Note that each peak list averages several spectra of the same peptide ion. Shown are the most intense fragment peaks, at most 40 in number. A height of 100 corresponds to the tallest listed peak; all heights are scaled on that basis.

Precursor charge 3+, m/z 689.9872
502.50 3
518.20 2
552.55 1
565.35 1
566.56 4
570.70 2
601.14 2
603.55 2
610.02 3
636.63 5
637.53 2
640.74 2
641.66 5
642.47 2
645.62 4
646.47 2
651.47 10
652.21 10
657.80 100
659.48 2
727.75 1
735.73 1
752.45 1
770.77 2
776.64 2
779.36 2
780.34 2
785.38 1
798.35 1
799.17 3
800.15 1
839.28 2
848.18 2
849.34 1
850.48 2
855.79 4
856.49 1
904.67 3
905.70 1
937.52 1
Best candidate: FILHQHINQSAYGS[Phospho]NMK
Reliability: probable
Alternative assignments: FILHQHINQSAY[Phospho]GSNMK (outside chance)
Localization is not certain.
Mods: phosphorylation on S14
Elemental formula: C88H135N26O28PS
Monoisotopic mass: 2066.9397 Da
Explained peaks under the best match: 502.50 = b8^2+, 566.56 = b9^2+, 610.02 = b10^2+, 645.62 = b11^2+, 657.80 = parent-98^3+, 904.67 = y15^2+

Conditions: Sample species: Plasmodium falciparum. Fragment ions were generated by CID. MS2 resolution: low (0.5 m/z tolerance).